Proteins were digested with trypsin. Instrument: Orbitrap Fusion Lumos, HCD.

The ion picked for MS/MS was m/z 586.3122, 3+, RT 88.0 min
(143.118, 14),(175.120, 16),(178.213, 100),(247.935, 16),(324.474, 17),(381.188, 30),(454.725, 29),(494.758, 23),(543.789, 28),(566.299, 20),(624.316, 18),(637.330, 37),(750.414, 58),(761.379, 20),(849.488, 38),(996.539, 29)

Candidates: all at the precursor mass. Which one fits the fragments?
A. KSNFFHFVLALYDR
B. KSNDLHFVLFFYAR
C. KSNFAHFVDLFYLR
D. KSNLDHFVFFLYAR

The answer is A. A count of matched b and y ions gives 10 for A, 1 for B, 1 for C and 1 for D.

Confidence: very strong, 99%
Fragment matches: 175.120 = y1 | 381.188 = b6²⁺ | 454.725 = b7²⁺ | 566.299 = y4 | 624.316 = b5 | 637.330 = y5 | 750.414 = y6 | 761.379 = b6 | 849.488 = y7 | 996.539 = y8